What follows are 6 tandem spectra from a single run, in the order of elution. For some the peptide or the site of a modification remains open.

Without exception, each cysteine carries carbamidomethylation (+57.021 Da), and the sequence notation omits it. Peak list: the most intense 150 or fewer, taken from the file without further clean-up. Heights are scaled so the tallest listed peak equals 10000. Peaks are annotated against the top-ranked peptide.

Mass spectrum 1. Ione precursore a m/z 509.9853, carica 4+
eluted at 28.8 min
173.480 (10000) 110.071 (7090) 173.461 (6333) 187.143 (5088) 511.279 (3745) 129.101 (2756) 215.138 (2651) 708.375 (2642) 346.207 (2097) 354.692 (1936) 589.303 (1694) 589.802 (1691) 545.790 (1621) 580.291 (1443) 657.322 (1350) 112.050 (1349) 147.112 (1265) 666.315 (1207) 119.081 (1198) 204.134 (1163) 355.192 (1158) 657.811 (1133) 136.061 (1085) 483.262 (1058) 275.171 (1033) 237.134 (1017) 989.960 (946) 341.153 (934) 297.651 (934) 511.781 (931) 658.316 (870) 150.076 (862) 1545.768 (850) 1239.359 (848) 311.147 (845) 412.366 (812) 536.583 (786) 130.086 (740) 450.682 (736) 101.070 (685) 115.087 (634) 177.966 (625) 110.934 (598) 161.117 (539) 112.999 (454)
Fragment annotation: 147.112: y1 +K; 204.134: y2 +G; 275.171: y3 +A; 346.207: y4 +A; 483.262: y5 +H; 708.375: y7 +PQ; 354.692: y7^2; 215.138: b2 +TL; 129.101: y1-H2O; 130.086: y1-NH3; 297.651: y6-NH3^2; 657.811: y13-H3PO4^2; 187.143: a2; 237.134: int VH; 101.070: immonium Q; 110.071: immonium H; 355.192: y7^2+i; 658.316: y13-H3PO4^2+i
Best candidate: TLVHSSS(ph)DGHIDPQHAAGK
Est. probability: 0.75
Other candidates: TLVHSS(ph)SDGHIDPQHAAGK (0.10); TLVHS(ph)SSDGHIDPQHAAGK (0.05)

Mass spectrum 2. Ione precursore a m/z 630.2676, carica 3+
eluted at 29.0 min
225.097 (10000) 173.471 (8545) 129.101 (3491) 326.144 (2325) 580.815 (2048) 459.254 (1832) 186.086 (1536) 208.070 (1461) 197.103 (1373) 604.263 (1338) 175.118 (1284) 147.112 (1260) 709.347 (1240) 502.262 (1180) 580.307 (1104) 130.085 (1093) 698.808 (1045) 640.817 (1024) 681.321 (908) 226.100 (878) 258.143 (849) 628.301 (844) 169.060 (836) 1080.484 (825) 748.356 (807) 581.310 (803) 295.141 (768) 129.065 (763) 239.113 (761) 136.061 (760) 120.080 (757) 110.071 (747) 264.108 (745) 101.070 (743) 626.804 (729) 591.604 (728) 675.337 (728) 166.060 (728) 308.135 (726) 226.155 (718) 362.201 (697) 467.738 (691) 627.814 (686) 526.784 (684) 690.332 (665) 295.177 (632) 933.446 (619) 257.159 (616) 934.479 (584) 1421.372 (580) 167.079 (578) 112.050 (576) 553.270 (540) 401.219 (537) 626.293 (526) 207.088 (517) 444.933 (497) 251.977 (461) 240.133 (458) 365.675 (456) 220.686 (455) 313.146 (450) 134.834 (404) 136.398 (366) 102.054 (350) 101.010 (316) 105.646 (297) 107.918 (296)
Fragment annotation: 147.112: y1 +K; 362.201: y3 +SQ; 459.254: y4 +P; 709.347: y6 +SY; 225.097: b2 +SH; 326.144: b3 +T; 129.101: y1-H2O; 130.085: y1-NH3; 257.159: y2-H2O; 258.143: y2-NH3; 502.262: y9-H3PO4^2; 207.088: b2-H2O; 308.135: b3-H2O; 295.141: b6-H3PO4^2; 197.103: a2; 101.070: immonium Q; 110.071: immonium H; 226.100: b2+i
Best candidate: SHTPS(ph)PTS(ph)PKSYPSQK
Est. probability: 0.80
Other candidates: SHTPSPT(ph)S(ph)PKSYPSQK (0.15)

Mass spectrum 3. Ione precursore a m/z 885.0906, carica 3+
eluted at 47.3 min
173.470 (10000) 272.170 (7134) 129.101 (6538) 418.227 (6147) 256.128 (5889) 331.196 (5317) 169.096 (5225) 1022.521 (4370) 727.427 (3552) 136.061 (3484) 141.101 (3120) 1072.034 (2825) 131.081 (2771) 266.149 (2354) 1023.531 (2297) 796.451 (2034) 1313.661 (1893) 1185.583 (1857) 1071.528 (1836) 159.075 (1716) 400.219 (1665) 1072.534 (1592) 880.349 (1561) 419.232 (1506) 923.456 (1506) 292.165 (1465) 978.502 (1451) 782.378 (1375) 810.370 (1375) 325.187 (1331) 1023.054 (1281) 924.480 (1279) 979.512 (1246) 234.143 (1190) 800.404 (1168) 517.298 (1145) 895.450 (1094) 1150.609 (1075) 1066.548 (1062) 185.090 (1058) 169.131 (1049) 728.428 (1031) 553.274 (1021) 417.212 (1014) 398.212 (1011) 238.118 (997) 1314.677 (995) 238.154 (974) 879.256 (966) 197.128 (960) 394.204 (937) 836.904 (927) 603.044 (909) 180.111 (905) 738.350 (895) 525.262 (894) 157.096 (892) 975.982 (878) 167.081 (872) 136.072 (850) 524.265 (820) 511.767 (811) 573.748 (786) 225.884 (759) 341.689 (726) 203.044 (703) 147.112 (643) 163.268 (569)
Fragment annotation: 147.112: y1 +K; 234.143: y2 +S; 331.196: y3 +P; 418.227: y4 +S; 517.298: y5 +V; 727.427: y7 +PL; 1022.521: y9 +KS(ph); 511.767: y9^2; 159.075: b2 +SA; 256.128: b3 +P; 129.101: y1-H2O; 157.096: y3-H2O^2; 400.219: y4-H2O; 796.451: y8-H3PO4; 782.378: y14-NH3^2; 238.118: b3-H2O; 131.081: a2; 325.187: int PVQ; 419.232: y4+i; 728.428: y7+i; 1023.531: y9+i
Best candidate: SAPASPVQS(ph)PAKEAETKS(ph)PLVSPSK
Est. probability: 0.50
Other candidates: SAPASPVQSPAKEAET(ph)KS(ph)PLVSPSK (0.25); SAPAS(ph)PVQSPAKEAETKS(ph)PLVSPSK (0.10)

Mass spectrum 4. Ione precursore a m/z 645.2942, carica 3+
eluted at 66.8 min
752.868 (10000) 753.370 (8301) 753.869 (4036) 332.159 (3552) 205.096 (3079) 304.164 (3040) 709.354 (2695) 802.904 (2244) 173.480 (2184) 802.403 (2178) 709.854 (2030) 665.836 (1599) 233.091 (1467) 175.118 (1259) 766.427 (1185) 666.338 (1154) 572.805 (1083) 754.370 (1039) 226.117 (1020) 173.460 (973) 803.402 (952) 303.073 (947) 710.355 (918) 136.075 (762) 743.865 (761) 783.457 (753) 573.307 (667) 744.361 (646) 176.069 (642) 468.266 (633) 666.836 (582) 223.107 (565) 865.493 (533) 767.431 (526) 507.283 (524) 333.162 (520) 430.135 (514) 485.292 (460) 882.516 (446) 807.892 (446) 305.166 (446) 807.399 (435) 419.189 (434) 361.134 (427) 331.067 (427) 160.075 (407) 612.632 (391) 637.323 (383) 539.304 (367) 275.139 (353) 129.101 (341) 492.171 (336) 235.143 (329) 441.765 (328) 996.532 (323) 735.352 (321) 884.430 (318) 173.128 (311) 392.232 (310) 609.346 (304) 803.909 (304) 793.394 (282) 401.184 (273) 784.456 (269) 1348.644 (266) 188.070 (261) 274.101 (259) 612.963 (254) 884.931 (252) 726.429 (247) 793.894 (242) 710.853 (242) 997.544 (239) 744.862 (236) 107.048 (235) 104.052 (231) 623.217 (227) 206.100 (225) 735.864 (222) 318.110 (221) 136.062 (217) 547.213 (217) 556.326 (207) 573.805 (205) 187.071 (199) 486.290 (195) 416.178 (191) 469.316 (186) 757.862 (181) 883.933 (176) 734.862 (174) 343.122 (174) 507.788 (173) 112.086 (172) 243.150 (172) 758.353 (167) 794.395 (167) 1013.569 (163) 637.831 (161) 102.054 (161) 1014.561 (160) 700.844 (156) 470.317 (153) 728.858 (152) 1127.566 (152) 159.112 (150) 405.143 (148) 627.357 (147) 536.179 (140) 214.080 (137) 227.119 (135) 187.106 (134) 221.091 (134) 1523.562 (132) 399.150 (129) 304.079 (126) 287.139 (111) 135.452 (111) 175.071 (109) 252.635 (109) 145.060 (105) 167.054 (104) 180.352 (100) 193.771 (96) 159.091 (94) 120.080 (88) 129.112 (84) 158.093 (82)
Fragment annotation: 175.118: y1 +R; 485.292: y4 +PGR; 243.150: y4^2; 556.326: y5 +A; 726.429: y7 +GL; 783.457: y8 +G; 392.232: y8^2; 882.516: y9 +V; 441.765: y9^2; 1013.569: y10 +M; 507.283: y10^2; 572.805: y11^2 +M; 637.323: y12^2 +E; 665.836: y13^2 +G; 709.354: y14^2 +S; 752.868: y15^2 +S; 802.403: y16^2 +V; 883.933: y17^2 +Y; 331.067: b2 +S(ph)Y; 430.135: b3 +V; 158.093: y1-NH3; 468.266: y4-NH3; 539.304: y5-NH3; 766.427: y8-NH3; 865.493: y9-NH3; 996.532: y10-NH3; 1127.566: y11-NH3; 700.844: y14-NH3^2; 743.865: y15-H2O^2; 793.394: y16-H2O^2; 233.091: b2-H3PO4; 332.159: b3-H3PO4; 419.189: b4-H3PO4; 303.073: a2; 612.632: precursor-H3PO4^3; 145.060: int SG; 159.112: int VS-CO; 175.071: int SS; 187.071: int GE; 187.106: int VS; 226.117: int APG; 274.101: int SGE; 318.110: int GEM; 361.134: int SSGE; 405.143: int SGEM; 102.054: immonium E; 104.052: immonium M; 112.086: immonium R-NH3; 129.112: immonium R; 136.075: immonium Y; 227.119: int APG+i; 304.079: a2+i; 333.162: b3-H3PO4+i; 486.290: y4+i; 507.788: y10^2+i; 573.307: y11^2+i; 573.805: y11^2+2i; 612.963: precursor-H3PO4^3+i; 666.338: y13^2+i; 666.836: y13^2+2i; 709.854: y14^2+i; 710.355: y14^2+2i; 710.853: y14^2+3i; 744.361: y15-H2O^2+i; 744.862: y15-H2O^2+2i; 753.370: y15^2+i; 753.869: y15^2+2i; 754.370: y15^2+3i; 767.431: y8-NH3+i; 784.456: y8+i; 793.894: y16-H2O^2+i; 794.395: y16-H2O^2+2i; 802.904: y16^2+i; 803.402: y16^2+2i; 803.909: y16^2+3i; 884.430: y17^2+i; 884.931: y17^2+2i
Best candidate: S(ph)YVSSGEMMVGGLAPGRR
Est. probability: 0.99

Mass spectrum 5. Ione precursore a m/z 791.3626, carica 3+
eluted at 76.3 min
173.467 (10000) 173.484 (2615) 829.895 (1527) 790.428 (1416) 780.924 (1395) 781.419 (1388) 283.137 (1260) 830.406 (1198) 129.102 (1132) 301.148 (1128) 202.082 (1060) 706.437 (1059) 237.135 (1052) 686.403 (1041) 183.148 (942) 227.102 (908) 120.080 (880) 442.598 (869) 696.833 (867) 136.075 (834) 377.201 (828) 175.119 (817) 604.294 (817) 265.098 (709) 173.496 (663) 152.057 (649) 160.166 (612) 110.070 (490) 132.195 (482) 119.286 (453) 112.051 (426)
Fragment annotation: 175.119: y1 +R; 377.201: y3 +MA; 686.403: y6 +PVI; 604.294: y10^2; 202.082: b2 +NS; 301.148: b3 +V; 237.135: y4-NH3^2; 829.895: y15-H3PO4^2; 283.137: b3-H2O
Best candidate: NSVLSDPGLDS(ph)PRTS(ph)PVIMAR
Est. probability: 0.70
Other candidates: NSVLSDPGLDS(ph)PRT(ph)SPVIMAR (0.10); NSVLSDPGLDSPRT(ph)S(ph)PVIMAR (0.05)

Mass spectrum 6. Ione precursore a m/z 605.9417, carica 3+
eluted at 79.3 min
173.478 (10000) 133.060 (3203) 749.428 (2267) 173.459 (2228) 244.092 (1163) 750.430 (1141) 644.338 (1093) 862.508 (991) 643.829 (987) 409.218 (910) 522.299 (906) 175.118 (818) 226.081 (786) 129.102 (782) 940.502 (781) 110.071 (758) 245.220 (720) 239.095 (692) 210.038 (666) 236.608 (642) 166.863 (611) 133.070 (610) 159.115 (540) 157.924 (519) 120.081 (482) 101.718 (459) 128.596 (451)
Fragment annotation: 175.118: y1 +R; 409.218: y3 +FS; 522.299: y4 +L; 749.428: y6 +NL; 862.508: y7 +I; 244.092: b2 +DQ; 643.829: y11-H3PO4^2; 226.081: b2-H2O; 110.071: immonium H; 120.081: immonium F; 750.430: y6+i
Best candidate: DQSTS(ph)MSHINLLFSR
Est. probability: 0.45
Other candidates: DQSTSMS(ph)HINLLFSR (0.35); DQS(ph)TSMSHINLLFSR (0.15); DQST(ph)SMSHINLLFSR (0.05)

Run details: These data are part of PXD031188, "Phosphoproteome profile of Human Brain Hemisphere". The sample derives from Homo sapiens. Phosphoproteome map of neuroanatomical regions of the human brain, comparing left and right hemispheres and regions. Tissue from each region and hemisphere was phospho-enriched and analysed by label-free LC-MS/MS. Tissue lysis with protease/phosphatase inhibitors, DTT/iodoacetamide, trypsin digestion, desalting, TiO2 phosphopeptide enrichment; label-free LC-MS/MS on Orbitrap Fusion, MaxQuant analysis. The sample: material: brain, frontal cortex; hemisphere: left; extract: TiO2 phosphopeptide enrichment. The digestion used trypsin. Mass spectrometer Orbitrap Fusion, fragmentation HCD.